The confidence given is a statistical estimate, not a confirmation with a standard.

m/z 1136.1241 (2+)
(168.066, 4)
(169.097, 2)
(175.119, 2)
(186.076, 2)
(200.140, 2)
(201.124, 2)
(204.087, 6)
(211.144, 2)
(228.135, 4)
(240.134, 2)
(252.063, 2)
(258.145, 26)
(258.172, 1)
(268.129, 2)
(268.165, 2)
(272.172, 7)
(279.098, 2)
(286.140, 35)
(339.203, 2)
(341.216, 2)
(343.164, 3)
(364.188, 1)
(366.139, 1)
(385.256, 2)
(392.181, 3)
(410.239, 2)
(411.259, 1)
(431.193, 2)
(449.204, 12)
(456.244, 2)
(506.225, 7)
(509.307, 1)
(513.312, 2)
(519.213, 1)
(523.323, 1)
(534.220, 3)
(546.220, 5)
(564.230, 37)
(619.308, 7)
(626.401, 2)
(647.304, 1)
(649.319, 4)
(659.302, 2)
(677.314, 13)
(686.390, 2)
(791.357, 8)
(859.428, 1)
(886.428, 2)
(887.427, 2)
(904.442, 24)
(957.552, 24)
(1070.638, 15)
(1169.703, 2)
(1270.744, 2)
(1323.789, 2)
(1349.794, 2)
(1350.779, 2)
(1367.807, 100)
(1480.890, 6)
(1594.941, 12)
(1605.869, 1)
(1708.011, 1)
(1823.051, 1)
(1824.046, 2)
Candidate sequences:
  (cam)-DLYDINIPTVLPSFIQLPR 55%
  D(cam)LYDINIPTVLPSFIQLPR 10%
Same sequence; the site is what is uncertain.
Fragment ions under the best match: 175.119 is y1, 272.172 is y2, 385.256 is y3, 513.312 is y4, 626.401 is y5, 957.552 is y8, 1070.638 is y9, 1169.703 is y10, 1270.744 is y11, 1367.807 is y12, 1480.890 is y13, 1594.941 is y14, 1708.011 is y15, 1823.051 is y16, 286.140 is b2, 449.204 is b3, 564.230 is b4, 677.314 is b5, 791.357 is b6, 904.442 is b7, 1349.794 is y12-H2O, 1350.779 is y12-NH3, 268.129 is b2-H2O, 431.193 is b3-H2O, 546.220 is b4-H2O, 659.302 is b5-H2O, 886.428 is b7-H2O, 258.145 is a2, 649.319 is a5, 200.140 is int. IN-CO, 201.124 is int. TV, 211.144 is int. IP, 228.135 is int. IN, 279.098 is int. YD, 339.203 is int. QLP, 341.216 is int. INI, 343.164 is int. DIN, 392.181 is int. LYD, 411.259 is int. IPTV, 456.244 is int. DINI, 506.225 is int. YDIN, 686.390 is int. PSFIQL, 1824.046 is y16 M+1

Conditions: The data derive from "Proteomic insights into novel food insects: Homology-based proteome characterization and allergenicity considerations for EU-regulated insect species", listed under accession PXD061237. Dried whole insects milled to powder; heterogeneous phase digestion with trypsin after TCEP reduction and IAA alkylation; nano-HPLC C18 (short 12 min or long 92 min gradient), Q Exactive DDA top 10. Recorded for this sample: material: dried whole insect powder. Cleaved with trypsin. These spectra were measured on Q Exactive HF.